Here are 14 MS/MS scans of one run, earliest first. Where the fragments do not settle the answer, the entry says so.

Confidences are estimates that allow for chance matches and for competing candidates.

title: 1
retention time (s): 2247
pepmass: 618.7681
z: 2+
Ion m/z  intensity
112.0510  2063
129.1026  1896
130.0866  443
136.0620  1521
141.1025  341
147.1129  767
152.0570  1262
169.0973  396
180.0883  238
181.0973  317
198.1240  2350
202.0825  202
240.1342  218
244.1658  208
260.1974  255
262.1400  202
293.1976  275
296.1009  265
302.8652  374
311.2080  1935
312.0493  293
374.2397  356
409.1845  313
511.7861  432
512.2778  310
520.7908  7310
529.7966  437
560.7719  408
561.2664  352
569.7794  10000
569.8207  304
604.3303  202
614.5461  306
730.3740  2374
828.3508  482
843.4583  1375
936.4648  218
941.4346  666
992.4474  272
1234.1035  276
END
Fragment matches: {"147.1129": "y1", "260.1974": "y2", "374.2397": "y3", "604.3303": "y5", "828.3508": "y7", "941.4346": "y8", "296.1009": "b2", "409.1845": "b3", "129.1026": "y1-H2O", "130.0866": "y1-NH3", "730.3740": "y7-H3PO4", "843.4583": "y8-H3PO4", "198.1240": "b2-H3PO4", "311.2080": "b3-H3PO4", "992.4474": "b9-H3PO4", "569.7794": "precursor-H3PO4^2"}
Candidate sequences:
#1 S[Phospho]KIGS[Phospho]TENLK (prob. 95%)

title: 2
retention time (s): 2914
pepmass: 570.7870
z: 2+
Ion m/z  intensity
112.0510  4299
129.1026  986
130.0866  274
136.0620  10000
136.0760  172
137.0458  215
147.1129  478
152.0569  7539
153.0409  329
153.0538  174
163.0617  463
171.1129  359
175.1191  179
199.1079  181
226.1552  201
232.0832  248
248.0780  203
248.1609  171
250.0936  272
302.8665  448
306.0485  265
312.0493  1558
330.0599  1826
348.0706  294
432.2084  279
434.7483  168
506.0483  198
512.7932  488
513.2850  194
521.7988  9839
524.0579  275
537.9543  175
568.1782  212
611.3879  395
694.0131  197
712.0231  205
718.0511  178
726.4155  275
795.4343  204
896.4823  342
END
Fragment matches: {"147.1129": "y1", "248.1609": "y2", "611.3879": "b5", "726.4155": "b6", "129.1026": "y1-H2O", "130.0866": "y1-NH3", "432.2084": "y4-H3PO4", "795.4343": "b7-H3PO4", "896.4823": "b8-H3PO4", "521.7988": "precursor-H3PO4^2"}
Candidate sequences:
#1 RLEVLDS[Phospho]TK (prob. 98%)

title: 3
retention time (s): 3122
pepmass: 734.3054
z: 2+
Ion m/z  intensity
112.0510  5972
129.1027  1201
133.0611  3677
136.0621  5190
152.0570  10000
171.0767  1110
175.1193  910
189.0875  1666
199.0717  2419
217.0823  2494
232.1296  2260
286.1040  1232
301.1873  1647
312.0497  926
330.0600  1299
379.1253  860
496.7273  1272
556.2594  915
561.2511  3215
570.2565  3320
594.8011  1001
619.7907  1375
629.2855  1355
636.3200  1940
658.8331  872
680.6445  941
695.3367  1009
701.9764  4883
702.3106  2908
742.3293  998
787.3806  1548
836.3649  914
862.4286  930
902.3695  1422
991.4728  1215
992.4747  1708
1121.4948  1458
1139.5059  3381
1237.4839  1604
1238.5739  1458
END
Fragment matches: {"133.0611": "y1", "232.1296": "y2", "695.3367": "b6"}
Candidate sequences:
#1 ISHELDS[Phospho]ASSEVN (prob. 35%)
#2 ISHELDSAS[Phospho]SEVN (prob. 30%)
#3 ISHELDSASS[Phospho]EVN (prob. 20%)
Same sequence; the site is what is uncertain.

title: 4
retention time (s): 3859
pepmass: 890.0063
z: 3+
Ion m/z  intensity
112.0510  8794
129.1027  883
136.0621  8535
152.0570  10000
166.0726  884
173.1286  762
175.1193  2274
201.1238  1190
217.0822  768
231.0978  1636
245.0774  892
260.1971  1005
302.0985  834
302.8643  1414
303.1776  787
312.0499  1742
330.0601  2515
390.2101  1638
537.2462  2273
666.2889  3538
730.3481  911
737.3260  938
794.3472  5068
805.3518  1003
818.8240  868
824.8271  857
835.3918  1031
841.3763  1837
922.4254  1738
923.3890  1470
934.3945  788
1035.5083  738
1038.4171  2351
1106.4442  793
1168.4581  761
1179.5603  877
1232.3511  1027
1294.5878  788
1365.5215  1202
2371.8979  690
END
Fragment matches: {"175.1193": "y1", "303.1776": "y2", "390.2101": "y3", "537.2462": "y4", "666.2889": "y5", "737.3260": "y6", "794.3472": "y7", "923.3890": "y8", "1038.4171": "y9", "201.1238": "b2", "805.3518": "b8", "934.3945": "b9", "1106.4442": "b11", "730.3481": "y7-CH4SO", "1365.5215": "y12-H3PO4", "818.8240": "y15-H3PO4^2", "173.1286": "a2", "302.0985": "int(EGD)"}
Candidate sequences:
#1 LSSNC[Carbamidomethyl]SGVEGDVT[Phospho]DEDEGAEM[Oxidation]SQR (prob. 99%)

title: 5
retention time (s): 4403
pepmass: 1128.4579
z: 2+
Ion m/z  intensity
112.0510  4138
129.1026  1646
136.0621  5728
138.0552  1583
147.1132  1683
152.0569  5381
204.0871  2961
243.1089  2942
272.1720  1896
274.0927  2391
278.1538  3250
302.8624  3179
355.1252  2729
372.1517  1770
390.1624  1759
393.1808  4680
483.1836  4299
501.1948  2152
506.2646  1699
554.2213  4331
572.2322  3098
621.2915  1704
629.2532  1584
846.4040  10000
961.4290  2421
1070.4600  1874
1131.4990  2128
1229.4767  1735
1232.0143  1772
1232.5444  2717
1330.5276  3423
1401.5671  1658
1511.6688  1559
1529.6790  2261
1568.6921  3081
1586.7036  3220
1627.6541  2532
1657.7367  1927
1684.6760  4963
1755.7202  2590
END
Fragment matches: {"147.1132": "y1", "278.1538": "y2", "393.1808": "y3", "506.2646": "y4", "621.2915": "y5", "846.4040": "y7", "961.4290": "y8", "1229.4767": "y10", "1330.5276": "y11", "1401.5671": "y12", "1627.6541": "y14", "1684.6760": "y15", "1755.7202": "y16", "501.1948": "b4", "572.2322": "b5", "629.2532": "b6", "129.1026": "y1-H2O", "1131.4990": "y10-H3PO4", "1232.5444": "y11-H3PO4", "1529.6790": "y14-H3PO4", "1586.7036": "y15-H3PO4", "1657.7367": "y16-H3PO4", "355.1252": "b3-H2O", "483.1836": "b4-H2O", "554.2213": "b5-H2O", "243.1089": "int(NQ)", "372.1517": "int(ENQ)"}
Candidate sequences:
#1 EENQAGPEATTS[Phospho]DPQDLDMK (prob. 75%)
#2 EENQAGPEATT[Phospho]SDPQDLDMK (prob. 20%)
Same sequence; the site is what is uncertain.

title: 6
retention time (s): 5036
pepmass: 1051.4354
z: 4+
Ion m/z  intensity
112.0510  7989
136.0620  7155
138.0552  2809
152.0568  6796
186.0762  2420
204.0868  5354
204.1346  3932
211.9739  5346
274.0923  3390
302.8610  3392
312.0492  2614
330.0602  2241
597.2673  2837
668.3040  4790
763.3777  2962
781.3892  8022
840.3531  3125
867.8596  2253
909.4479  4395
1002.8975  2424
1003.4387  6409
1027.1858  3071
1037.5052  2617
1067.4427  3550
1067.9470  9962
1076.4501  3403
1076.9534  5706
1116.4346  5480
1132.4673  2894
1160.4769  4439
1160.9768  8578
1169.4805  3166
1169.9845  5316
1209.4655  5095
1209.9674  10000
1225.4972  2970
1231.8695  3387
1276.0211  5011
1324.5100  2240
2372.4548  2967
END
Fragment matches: {"204.1346": "y2", "1116.4346": "y21^2", "1209.4655": "y23^2", "1324.5100": "y25^2", "597.2673": "b5", "668.3040": "b6", "781.3892": "b7", "909.4479": "b8", "1037.5052": "b9", "867.8596": "y16-NH3^2", "1067.4427": "y21-H3PO4^2", "1160.4769": "y23-H3PO4^2", "763.3777": "b7-H2O", "1160.9768": "y23-H3PO4^2 M+1", "1209.9674": "y23^2 M+1"}
Candidate sequences:
#1 FTGYQAIQQQSSSETEGEGGNT[Phospho]ADASSEEEGDRVEEDGK (prob. 25%)
#2 FTGYQAIQQQSSSETEGEGGNTADAS[Phospho]SEEEGDRVEEDGK (prob. 20%)
#3 FTGYQAIQQQSSSETEGEGGNTADASS[Phospho]EEEGDRVEEDGK (prob. 15%)
#4 another sequence or form (prob. 40%)
Same sequence; the site is what is uncertain.

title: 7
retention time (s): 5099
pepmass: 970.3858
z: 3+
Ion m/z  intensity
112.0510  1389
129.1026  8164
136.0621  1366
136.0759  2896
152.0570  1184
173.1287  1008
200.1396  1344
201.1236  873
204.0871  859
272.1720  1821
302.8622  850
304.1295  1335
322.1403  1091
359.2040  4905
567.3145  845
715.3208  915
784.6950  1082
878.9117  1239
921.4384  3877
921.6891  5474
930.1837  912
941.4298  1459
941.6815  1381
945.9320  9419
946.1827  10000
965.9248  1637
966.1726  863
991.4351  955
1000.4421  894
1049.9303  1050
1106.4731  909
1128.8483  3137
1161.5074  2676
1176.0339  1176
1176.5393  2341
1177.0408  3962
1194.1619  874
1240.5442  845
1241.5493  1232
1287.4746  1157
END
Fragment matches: {"272.1720": "y2", "359.2040": "y3", "991.4351": "y9", "1287.4746": "y11", "201.1236": "b2", "173.1287": "a2", "136.0759": "immonium Y"}
Candidate sequences:
#1 SISQSSTDSYSSAASYT[Phospho]DSSDDEVSPR (prob. 30%)
#2 SISQSSTDSYSSAASY[Phospho]TDSSDDEVSPR (prob. 5%)
#3 another sequence or form (prob. 65%)
Same sequence; the site is what is uncertain.

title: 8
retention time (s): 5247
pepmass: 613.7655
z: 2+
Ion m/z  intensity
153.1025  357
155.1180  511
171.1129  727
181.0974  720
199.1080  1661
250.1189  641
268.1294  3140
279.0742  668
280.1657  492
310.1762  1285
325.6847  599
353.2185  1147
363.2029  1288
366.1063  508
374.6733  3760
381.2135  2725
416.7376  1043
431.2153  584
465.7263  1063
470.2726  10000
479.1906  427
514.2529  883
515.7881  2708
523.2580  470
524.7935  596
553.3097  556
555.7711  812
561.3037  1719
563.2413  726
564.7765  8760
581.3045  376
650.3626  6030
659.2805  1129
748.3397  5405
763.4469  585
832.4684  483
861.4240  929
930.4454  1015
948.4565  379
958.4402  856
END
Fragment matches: {"470.2726": "y4", "748.3397": "y6", "374.6733": "y6^2", "861.4240": "y7", "431.2153": "y7^2", "563.2413": "y9^2", "199.1080": "b2", "366.1063": "b3", "479.1906": "b4", "553.3097": "y5-H3PO4", "650.3626": "y6-H3PO4", "325.6847": "y6-H3PO4^2", "763.4469": "y7-H3PO4", "930.4454": "y8-H3PO4", "465.7263": "y8-H3PO4^2", "514.2529": "y9-H3PO4^2", "181.0974": "b2-H2O", "268.1294": "b3-H3PO4", "381.2135": "b4-H3PO4", "659.2805": "b6-H3PO4", "171.1129": "a2", "564.7765": "precursor-H3PO4^2", "279.0742": "int(PT[Phospho])"}
Candidate sequences:
#1 TPS[Phospho]LPT[Phospho]PPTR (prob. 85%)
#2 T[Phospho]PSLPT[Phospho]PPTR (prob. 10%)
Same sequence; the site is what is uncertain.

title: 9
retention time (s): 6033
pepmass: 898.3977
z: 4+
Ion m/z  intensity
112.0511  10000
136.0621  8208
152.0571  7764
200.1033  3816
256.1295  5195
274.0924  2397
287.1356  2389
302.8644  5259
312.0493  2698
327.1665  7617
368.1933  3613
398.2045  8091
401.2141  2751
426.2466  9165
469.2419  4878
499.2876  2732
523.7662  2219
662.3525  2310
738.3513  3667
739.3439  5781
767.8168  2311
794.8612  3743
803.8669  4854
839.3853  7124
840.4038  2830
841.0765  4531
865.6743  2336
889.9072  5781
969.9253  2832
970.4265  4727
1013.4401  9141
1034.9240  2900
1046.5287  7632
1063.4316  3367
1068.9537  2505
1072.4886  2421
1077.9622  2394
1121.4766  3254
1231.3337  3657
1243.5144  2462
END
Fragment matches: {"426.2466": "y4", "523.7662": "y9^2", "739.3439": "y14^2", "803.8669": "y15^2", "839.3853": "y16^2", "889.9072": "y17^2", "969.9253": "y18^2", "1013.4401": "y19^2", "1077.9622": "y20^2", "1121.4766": "y21^2", "1243.5144": "y23^2", "200.1033": "b2", "287.1356": "b3", "499.2876": "b5", "662.3525": "b6", "794.8612": "y15-H2O^2", "1068.9537": "y20-H2O^2", "1072.4886": "y21-H3PO4^2", "368.1933": "b4-H2O", "970.4265": "y18^2 M+1"}
Candidate sequences:
#1 AQSVLYQSDLDESESC[Carbamidomethyl]TAEDGATSRPLSS[Phospho]PPGR (prob. 60%)
#2 AQSVLYQSDLDESESC[Carbamidomethyl]TAEDGATSRPLS[Phospho]SPPGR (prob. 20%)
#3 AQSVLYQSDLDESESC[Carbamidomethyl]TAEDGATS[Phospho]RPLSSPPGR (prob. 5%)
#4 another sequence or form (prob. 15%)
Same sequence; the site is what is uncertain.

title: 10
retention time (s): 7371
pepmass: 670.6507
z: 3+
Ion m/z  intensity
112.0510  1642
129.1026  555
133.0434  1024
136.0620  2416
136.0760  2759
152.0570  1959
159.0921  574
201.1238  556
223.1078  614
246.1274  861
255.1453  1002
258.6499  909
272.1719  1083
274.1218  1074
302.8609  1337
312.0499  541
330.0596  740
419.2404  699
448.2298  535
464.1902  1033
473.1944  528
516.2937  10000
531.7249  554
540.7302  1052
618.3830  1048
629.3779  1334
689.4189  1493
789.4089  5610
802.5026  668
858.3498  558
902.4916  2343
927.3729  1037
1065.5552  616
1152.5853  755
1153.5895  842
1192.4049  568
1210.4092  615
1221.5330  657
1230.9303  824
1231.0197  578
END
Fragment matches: {"272.1719": "y2", "419.2404": "y3", "516.2937": "y4", "258.6499": "y4^2", "629.3779": "y5", "789.4089": "y6", "902.4916": "y7", "1065.5552": "y8", "1152.5853": "y9", "858.3498": "b7", "473.1944": "b8^2", "1221.5330": "b10", "255.1453": "y2-NH3", "448.2298": "b4-H3PO4", "927.3729": "b8-H2O", "464.1902": "b8-H2O^2", "246.1274": "int(LC[Carbamidomethyl]-CO)", "274.1218": "int(LC[Carbamidomethyl])", "133.0434": "immonium C(cam)", "136.0760": "immonium Y", "1153.5895": "y9 M+1"}
Candidate sequences:
#1 LQHS[Phospho]PSQSYLC[Carbamidomethyl]IPFPR (prob. 95%)

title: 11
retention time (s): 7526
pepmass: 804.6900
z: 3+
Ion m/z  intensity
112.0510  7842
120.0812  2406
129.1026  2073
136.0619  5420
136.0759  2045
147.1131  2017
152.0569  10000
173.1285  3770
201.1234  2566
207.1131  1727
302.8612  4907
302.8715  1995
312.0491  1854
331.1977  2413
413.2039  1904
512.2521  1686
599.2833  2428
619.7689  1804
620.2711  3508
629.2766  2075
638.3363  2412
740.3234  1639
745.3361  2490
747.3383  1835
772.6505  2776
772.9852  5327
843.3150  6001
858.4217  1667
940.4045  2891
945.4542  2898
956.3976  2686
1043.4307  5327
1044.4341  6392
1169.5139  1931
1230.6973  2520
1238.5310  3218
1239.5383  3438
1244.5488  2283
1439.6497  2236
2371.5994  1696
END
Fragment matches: {"147.1131": "y1", "331.1977": "y3", "843.3150": "y7", "956.3976": "y8", "1043.4307": "y9", "512.2521": "b4", "599.2833": "b5", "940.4045": "b8", "1169.5139": "b10", "129.1026": "y1-H2O", "745.3361": "y7-H3PO4", "858.4217": "y8-H3PO4", "945.4542": "y9-H3PO4", "1238.5310": "b11-H2O", "413.2039": "int(PEVS)", "1044.4341": "y9 M+1", "1239.5383": "b11-H2O M+1"}
Candidate sequences:
#1 WPEVSPEDTQSLSLSEES[Phospho]PSK (prob. 85%)
#2 another sequence or form (prob. 15%)

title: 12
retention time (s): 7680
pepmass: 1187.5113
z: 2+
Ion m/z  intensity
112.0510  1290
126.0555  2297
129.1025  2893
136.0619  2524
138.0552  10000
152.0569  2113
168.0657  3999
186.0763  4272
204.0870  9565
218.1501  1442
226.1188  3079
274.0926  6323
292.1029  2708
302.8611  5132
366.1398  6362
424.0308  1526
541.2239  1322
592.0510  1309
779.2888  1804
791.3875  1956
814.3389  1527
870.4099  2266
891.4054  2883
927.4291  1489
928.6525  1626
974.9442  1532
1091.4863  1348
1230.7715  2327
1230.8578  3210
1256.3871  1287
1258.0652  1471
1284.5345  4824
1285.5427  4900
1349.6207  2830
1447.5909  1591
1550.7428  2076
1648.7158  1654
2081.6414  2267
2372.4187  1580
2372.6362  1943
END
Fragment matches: {"1284.5345": "y11", "1447.5909": "y12", "541.2239": "b5", "814.3389": "b7", "927.4291": "b8", "129.1025": "y1-H2O", "1349.6207": "y12-H3PO4", "1285.5427": "y11 M+1"}
Candidate sequences:
#1 ADEPQWSLYPSDSQVS[Phospho]EEVK (prob. 50%)
#2 ADEPQWSLYPSDS[Phospho]QVSEEVK (prob. 5%)
#3 another sequence or form (prob. 45%)
Same sequence; the site is what is uncertain.

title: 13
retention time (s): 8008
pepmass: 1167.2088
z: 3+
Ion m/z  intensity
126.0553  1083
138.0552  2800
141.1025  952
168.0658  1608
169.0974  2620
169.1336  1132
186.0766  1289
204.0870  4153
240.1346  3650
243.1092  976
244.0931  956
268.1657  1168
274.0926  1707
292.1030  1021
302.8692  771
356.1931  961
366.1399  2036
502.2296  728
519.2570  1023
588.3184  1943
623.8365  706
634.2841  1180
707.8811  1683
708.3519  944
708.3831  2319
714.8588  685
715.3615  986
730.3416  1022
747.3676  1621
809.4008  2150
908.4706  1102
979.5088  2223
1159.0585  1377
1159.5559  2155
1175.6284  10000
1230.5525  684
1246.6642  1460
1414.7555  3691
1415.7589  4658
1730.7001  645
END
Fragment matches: {"708.3519": "y7", "809.4008": "y8", "908.4706": "y9", "979.5088": "y10", "1175.6284": "y12", "588.3184": "y12^2", "1246.6642": "y13", "623.8365": "y13^2", "1414.7555": "y15", "707.8811": "y15^2", "243.1092": "b3", "356.1931": "b4", "519.2570": "b5", "634.2841": "b6", "747.3676": "b7", "502.2296": "b5-NH3", "730.3416": "b7-NH3", "141.1025": "int(PA-CO)", "169.0974": "int(PA)", "240.1346": "int(PAA)", "244.0931": "int(DQ)", "268.1657": "int(APV)", "708.3831": "y15^2 M+1", "1415.7589": "y15 M+1"}
Candidate sequences:
#1 AGNLYDISEDNS[Phospho]LQELDQPAAPVAVTSNASTTK (prob. 65%)
#2 AGNLYDIS[Phospho]EDNSLQELDQPAAPVAVTSNASTTK (prob. 25%)
Same sequence; the site is what is uncertain.

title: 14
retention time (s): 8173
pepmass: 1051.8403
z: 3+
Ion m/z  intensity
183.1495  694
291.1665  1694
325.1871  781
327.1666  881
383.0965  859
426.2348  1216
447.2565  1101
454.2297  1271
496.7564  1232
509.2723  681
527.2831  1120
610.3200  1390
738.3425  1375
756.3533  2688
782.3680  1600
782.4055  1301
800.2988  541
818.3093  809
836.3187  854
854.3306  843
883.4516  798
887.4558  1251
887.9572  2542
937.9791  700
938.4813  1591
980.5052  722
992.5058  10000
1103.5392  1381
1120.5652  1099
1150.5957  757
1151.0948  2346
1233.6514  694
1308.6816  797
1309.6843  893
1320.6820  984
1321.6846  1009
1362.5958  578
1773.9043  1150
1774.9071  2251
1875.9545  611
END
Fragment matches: {"291.1665": "y3", "447.2565": "y5", "610.3200": "y6", "782.3680": "y8", "992.5058": "y10", "496.7564": "y10^2", "1120.5652": "y11", "1233.6514": "y12", "1320.6820": "y13", "1773.9043": "y17", "887.4558": "y17^2", "937.9791": "y18^2", "1150.5957": "y23^2", "383.0965": "b3", "854.3306": "b8", "1103.5392": "y11-NH3", "756.3533": "b8-H3PO4", "836.3187": "b8-H2O", "1362.5958": "b14-H2O", "325.1871": "int(PLN)", "327.1666": "int(PSAA)", "426.2348": "int(TPLN)", "454.2297": "int(PLNE)", "527.2831": "int(PSAAVT)", "887.9572": "y17^2 M+1", "1321.6846": "y13 M+1", "1774.9071": "y17 M+1"}
Candidate sequences:
#1 SNT[Phospho]PTSSVPSAAVTPLNESLQPLGDYGVGSK (prob. 60%)
#2 S[Phospho]NTPTSSVPSAAVTPLNESLQPLGDYGVGSK (prob. 25%)
#3 another sequence or form (prob. 15%)
Same sequence; the site is what is uncertain.

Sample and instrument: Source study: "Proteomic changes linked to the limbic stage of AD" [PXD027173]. Sample from Homo sapiens. Postmortem brain regions affected in the limbic stage of Alzheimer's disease (Braak III-IV) were compared with control brains by global proteomics, acetylation stoichiometry and phosphoproteomics. The regions are total hippocampus, CA1, entorhinal cortex and perirhinal cortex. Only 7 runs are deposited here, all from Alzheimer's disease tissue, mostly phosphoproteome runs. Experimental condition: material: brain tissue, entorhinal cortex; clinical group: Alzheimer's disease (Braak stage III-IV); extract: Fe(III)-IMAC phosphopeptide enrichment. The proteins underwent trypsin digestion. For these measurements the instrument was Q Exactive HF and fragmentation was done by HCD.